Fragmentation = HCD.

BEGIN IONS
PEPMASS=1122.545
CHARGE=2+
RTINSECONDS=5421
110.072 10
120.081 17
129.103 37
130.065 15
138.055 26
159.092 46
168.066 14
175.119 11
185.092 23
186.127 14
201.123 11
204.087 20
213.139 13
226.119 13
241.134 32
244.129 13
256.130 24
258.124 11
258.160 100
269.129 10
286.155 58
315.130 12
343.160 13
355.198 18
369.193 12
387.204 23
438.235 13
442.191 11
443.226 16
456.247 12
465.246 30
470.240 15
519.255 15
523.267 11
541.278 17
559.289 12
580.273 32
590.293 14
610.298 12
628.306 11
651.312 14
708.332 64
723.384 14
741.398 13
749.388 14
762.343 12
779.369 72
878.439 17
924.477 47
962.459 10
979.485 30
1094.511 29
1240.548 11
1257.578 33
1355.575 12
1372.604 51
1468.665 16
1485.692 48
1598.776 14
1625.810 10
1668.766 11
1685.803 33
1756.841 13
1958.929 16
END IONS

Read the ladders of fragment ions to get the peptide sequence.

The precursor sits at m/z 1122.545 with charge 2+, so the neutral mass is 2243.075 Da.

y ladder, starting at 19.018 for water plus a proton, read from the C-terminus:
y(n) 465.246: +446.228 = a gap, not read here
y(n) 580.273: +115.027 = D
y(n) 651.312: +71.039 = A
y(n) 708.332: +57.020 = G
y(n) 779.369: +71.037 = A
y(n) 878.439: +99.070 = V
y(n) 979.485: +101.046 = T
y(n) 1094.511: +115.026 = D
y(n) 1257.578: +163.067 = Y
y(n) 1372.604: +115.026 = D
y(n) 1485.692: +113.088 = L/I
y(n) 1598.776: +113.084 = L/I
y(n) 1685.803: +87.027 = S
y(n) 1756.841: +71.038 = A
y(n) 1958.929: +202.088 = tentatively A + M, or T + T, order unknown
Gap from the last y ion to MH+: 285.15 = tentatively E + R, or V + W, order unknown

Take a proton (1.007) as the start and read the b series from the N-terminus:
b2 286.155: +285.148 = tentatively E + R, or V + W, order unknown
b3 387.204: +101.049 = T
b5 559.289: +172.085 = tentatively A + T, order unknown

The complement of y 1756.841 lies 101.05 from b 387.204: T

Reading, N- to C-terminus: [gap 285.148]TTASLLDYDTVAGAD[gap 446.228] (unresolved stretches are given as masses). I and L are not distinguished.

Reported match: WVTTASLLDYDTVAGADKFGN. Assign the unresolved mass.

WV weighs 285.148, for the gap of 285.148.
KFGN weighs 446.228, for the gap of 446.228.
The peptide's calculated mass is 2243.075 Da.

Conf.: 0.99
Ions assigned: immonium F 120.081; immonium W 159.092; int. VT 201.123; int. DK 244.129; a2 258.160; b2 286.155; int. AGAD 315.130; b3-H2O 369.193; b3 387.204; y4 465.246; b4-H2O 470.240; b5-H2O 541.278; b5 559.289; y5 580.273; b6-H2O 628.306; y6 651.312; y7 708.332; b7-H2O 741.398; y8-NH3 762.343; y8 779.369; y9 878.439; y10-NH3 962.459; y10 979.485; y11 1094.511; y12-NH3 1240.548; y12 1257.578; y13-NH3 1355.575; y13 1372.604; y14-NH3 1468.665; y14 1485.692; y15 1598.776; y16-NH3 1668.766; y16 1685.803; y17 1756.841; y19 1958.929